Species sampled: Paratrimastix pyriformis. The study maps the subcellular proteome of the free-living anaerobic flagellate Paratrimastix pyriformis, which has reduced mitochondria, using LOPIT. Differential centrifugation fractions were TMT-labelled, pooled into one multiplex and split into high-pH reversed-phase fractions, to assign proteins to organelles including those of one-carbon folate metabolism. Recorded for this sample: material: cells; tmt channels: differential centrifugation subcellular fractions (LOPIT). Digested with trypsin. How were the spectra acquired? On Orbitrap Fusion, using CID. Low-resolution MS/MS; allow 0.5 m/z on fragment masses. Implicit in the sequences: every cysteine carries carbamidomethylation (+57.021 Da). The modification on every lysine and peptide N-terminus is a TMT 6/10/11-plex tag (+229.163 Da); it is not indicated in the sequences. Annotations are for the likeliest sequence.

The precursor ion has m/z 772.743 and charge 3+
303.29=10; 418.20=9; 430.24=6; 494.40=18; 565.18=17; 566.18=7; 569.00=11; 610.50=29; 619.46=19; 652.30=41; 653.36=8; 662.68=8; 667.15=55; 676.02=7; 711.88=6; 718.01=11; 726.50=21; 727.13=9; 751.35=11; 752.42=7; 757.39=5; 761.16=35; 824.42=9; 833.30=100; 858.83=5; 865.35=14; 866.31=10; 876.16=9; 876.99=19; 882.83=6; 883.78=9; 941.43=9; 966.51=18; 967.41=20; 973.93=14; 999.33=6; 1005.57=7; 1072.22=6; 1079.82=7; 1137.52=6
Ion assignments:
ion	m/z
y3 or a1	303.29
y4	418.20
y5	565.18
y5 iso1	566.18
b8 2+	569.00
b9-H2O 2+	610.50
b9 2+	619.46
y6	652.30
y6 iso1	653.36
b10-H2O 2+	667.15
b10 2+	676.02
b11 2+	726.50
y7	751.35
b5	757.39
b13 2+	833.30
y8	865.35
y9	966.51
b7	1005.57
Leading candidate: TIIEATFMTLTNVSFDGAR (0.99)
Modified residues: only the fixed ones
Molecular formula: C100[13C]4H167N24[15N]O32S
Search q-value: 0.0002
Neutral mass: 2315.207 Da
Stretches of unproven order: T1-A5, T6-F7, D16-R19